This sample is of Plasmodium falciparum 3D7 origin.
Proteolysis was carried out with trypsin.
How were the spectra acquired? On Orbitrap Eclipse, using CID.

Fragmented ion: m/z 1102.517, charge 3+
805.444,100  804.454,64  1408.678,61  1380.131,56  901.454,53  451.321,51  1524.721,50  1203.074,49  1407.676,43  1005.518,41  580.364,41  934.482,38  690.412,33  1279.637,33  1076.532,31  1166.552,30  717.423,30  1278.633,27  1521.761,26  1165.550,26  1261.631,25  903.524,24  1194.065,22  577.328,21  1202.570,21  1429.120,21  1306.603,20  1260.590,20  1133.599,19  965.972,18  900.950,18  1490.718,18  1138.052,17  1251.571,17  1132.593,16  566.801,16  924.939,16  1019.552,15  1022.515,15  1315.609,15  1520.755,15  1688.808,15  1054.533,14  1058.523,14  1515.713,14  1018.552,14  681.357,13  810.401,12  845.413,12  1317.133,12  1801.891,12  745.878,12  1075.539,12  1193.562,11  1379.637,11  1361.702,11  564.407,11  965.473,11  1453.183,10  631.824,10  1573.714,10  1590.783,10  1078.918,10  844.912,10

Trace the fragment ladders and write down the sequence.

Since the precursor at m/z 1102.517 has charge 3+, its neutral mass is 3304.529 Da.

The y ladder begins at 19.018 (water plus a proton) and is read from the C-terminus:
y1 451.321: +432.303 = K(+304.21)
y2 580.364: +129.043 = E
y3 717.423: +137.059 = H
y4 804.454: +87.031 = S
y5 903.524: +99.070 = V
y6 1018.552: +115.028 = D
y7 1132.593: +114.041 = N
y8 1261.631: +129.038 = E
End of the y ladder to MH+: 2043.91 = residues left unassigned

Starting from a proton (1.007), the b series reads from the N-terminus:
b? 577.328: +576.321 = residues left unassigned
b? 690.412: +113.084 = L/I
b? 805.444: +115.032 = D
b? 934.482: +129.038 = E
b? 1005.518: +71.036 = A
b? 1165.550: +160.032 = C(+57.02)
b? 1278.633: +113.083 = L/I
b? 1407.676: +129.043 = E
b? 1520.755: +113.079 = L/I

Between the cleavages of b 1520.755 and y 1261.631, by the precursor mass: 524.16 = residues left unassigned

These singly charged ions give only part of the sequence: <gap 576.321>LDEAC(cam)LEL<gap 524.16>ENDVSHEK(tmtpro). Each L may be isoleucine.

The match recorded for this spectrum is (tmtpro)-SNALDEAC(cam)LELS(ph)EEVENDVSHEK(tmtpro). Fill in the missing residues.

576.321: (tmtpro)-SNA, 576.319 by calculation
524.16: S(ph)EEV, 524.152 by calculation
Total: 3304.530 Da calculated, 3304.529 Da from the precursor.

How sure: firm
Labelled peaks: [(451.32, "y1"), (566.80, "y7^2"), (577.33, "b3"), (580.36, "y2"), (690.41, "b4"), (717.42, "y3"), (804.45, "y4"), (805.44, "b5"), (900.95, "y13-98^2"), (903.52, "y5"), (934.48, "b6"), (965.47, "y14-98^2"), (965.97, "y14-98^2 13C"), (1005.52, "b7"), (1018.55, "y6"), (1019.55, "y6 13C"), (1132.59, "y7"), (1133.60, "y7 13C"), (1165.55, "b8"), (1166.55, "b8 13C"), (1261.63, "y8"), (1278.63, "b9"), (1279.64, "b9 13C"), (1407.68, "b10"), (1408.68, "y22-98^2"), (1520.76, "b11"), (1521.76, "b11 13C")]